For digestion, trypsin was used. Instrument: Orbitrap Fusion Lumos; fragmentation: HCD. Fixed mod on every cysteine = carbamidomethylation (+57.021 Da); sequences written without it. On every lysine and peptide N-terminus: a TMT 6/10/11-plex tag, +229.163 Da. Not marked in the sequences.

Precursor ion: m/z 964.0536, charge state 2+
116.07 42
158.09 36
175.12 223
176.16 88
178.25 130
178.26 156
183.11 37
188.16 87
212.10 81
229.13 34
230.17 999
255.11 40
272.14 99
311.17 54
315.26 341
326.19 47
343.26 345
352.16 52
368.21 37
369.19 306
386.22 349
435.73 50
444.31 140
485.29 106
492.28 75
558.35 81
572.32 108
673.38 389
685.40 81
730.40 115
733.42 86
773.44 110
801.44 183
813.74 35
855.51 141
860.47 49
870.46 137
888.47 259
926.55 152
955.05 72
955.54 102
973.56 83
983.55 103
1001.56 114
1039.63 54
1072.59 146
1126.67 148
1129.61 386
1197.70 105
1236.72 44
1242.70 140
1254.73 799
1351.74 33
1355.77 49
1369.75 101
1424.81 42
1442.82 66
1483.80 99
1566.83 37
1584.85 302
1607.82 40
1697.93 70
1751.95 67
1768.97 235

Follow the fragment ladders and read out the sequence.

The precursor ion (m/z 964.0536, charge 2+) has a neutral mass of 1926.093 Da.

The y ions, taken from the C-terminus, build up from water plus a proton (19.018):
y1 175.12: +156.10 = R
y3 386.22: +211.10 = a gap (could be N + P, in either order)
y4 485.29: +99.07 = V
y5 572.32: +87.03 = S
y6 685.40: +113.08 = L/I
y8 855.51: +170.11 = a gap (could be A + V, or G + L/I, in either order)
y9 926.55: +71.04 = A
y10 1039.63: +113.08 = L/I
y11 1126.67: +87.04 = S
y12 1197.70: +71.03 = A
y13 1254.73: +57.03 = G
y14 1369.75: +115.02 = D
y15 1483.80: +114.05 = N
y16 1584.85: +101.05 = T
The whole peptide (MH+) lies 342.25 above the last y ion, matching L/I with the terminal +229.16

b series (read from the N-terminus; start 1.007, a proton):
b1 343.26: +342.25 = L/I with the terminal +229.16
b2 444.31: +101.05 = T
b3 558.35: +114.04 = N
b4 673.38: +115.03 = D
b5 730.40: +57.02 = G
b6 801.44: +71.04 = A
b7 888.47: +87.03 = S
b8 1001.56: +113.09 = L/I
b9 1072.59: +71.03 = A
b10 1129.61: +57.02 = G
b11 1242.70: +113.09 = L/I
b12 1355.77: +113.07 = L/I
b13 1442.82: +87.05 = S

Putting the steps together: LTNDGASLAGLLSV<211.10>R. This is not a full sequence. Any L could be I.

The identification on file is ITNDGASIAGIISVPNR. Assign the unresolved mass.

- PN: calculated 211.096, observed 211.10
Calculated mass 1926.074 Da; observed 1926.093 Da.

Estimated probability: 99%
What each peak is:
175.12 y1
386.22 y3
485.29 y4
572.32 y5
685.40 y6
855.51 y8
926.55 y9
1039.63 y10
1126.67 y11
1197.70 y12
1254.73 y13
1369.75 y14
1483.80 y15
1584.85 y16
343.26 b1
444.31 b2
558.35 b3
673.38 b4
730.40 b5
801.44 b6
888.47 b7
1001.56 b8
1072.59 b9
1129.61 b10
1242.70 b11
1355.77 b12
1442.82 b13
158.09 y1-NH3
272.14 y2-NH3
368.21 y3-H2O
369.19 y3-NH3
1236.72 y13-H2O
1351.74 y14-H2O
1566.83 y16-H2O
870.46 b7-H2O
983.55 b8-H2O
1424.81 b13-H2O
315.26 a1
773.44 a6
860.47 a7
973.56 a8
955.05 prec-H2O++
955.54 prec-NH3++
212.10 internal-PN
311.17 internal-VPN
230.17 cleaved tag